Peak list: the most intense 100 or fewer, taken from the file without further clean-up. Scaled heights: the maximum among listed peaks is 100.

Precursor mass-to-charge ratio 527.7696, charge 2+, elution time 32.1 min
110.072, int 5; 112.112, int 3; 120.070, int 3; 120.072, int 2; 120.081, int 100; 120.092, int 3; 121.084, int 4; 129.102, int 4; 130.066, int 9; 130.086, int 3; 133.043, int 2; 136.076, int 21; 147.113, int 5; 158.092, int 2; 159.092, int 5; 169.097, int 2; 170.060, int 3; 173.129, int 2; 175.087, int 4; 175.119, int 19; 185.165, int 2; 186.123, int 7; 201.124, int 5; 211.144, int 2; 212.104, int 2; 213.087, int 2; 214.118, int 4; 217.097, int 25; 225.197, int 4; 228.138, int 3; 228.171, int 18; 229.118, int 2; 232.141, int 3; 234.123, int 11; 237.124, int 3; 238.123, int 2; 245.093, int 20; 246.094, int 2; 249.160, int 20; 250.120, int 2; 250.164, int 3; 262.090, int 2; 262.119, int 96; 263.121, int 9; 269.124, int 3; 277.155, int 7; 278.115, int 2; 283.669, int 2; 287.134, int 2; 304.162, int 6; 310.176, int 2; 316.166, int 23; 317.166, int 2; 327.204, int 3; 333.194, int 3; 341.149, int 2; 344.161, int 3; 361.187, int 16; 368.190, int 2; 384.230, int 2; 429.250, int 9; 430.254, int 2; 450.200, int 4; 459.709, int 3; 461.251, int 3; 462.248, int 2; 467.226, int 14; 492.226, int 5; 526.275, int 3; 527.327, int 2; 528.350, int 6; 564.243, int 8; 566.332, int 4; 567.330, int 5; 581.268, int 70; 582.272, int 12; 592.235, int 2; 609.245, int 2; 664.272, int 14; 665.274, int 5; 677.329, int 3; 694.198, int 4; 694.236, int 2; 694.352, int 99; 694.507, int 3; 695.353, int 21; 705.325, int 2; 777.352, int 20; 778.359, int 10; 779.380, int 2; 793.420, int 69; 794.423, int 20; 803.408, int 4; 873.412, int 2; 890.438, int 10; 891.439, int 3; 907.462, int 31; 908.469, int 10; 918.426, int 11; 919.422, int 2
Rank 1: FNVLNYER 0.99
Mods: none; Elemental formula: C48H71N13O14; Error: +0.3 ppm; Share of listed intensity explained: 68%; Backbone bonds with an ion: 7 of 7; Protein match: Prostate and testis expressed 2 (A0A3Q2HFM4); Organism: Equus caballus; Measured neutral mass: 1053.525 Da
Peak identities: 120.081: immonium F, 121.084: immonium F iso1, 136.076: immonium Y, 158.092: y(1)-NH3, 175.119: y(1), 186.123: int. NV-CO, 214.118: int. NV, 234.123: a(2), 245.093: b(2)-NH3, 246.094: b(2)-NH3 iso1, 250.120: int. NY-CO, 262.119: b(2), 263.121: b(2) iso1, 278.115: int. NY, 287.134: y(2)-NH3, 304.162: y(2), 327.204: int. NVL, 333.194: a(3), 344.161: b(3)-NH3, 361.187: b(3), 450.200: y(3)-NH3, 467.226: y(3), 564.243: y(4)-NH3, 581.268: y(4), 582.272: y(4) iso1, 677.329: y(5)-NH3, 694.352: y(5), 695.353: y(5) iso1, 793.420: y(6), 794.423: y(6) iso1, 890.438: y(7)-NH3, 891.439: y(7)-NH3 iso1, 907.462: y(7), 908.469: y(7) iso1

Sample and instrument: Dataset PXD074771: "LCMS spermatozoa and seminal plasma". This one is from Equus caballus. Experimental condition: material: spermatozoa (semen pellet). Digest: trypsin. The instrument in this experiment was Q Exactive HF; ions were fragmented by HCD.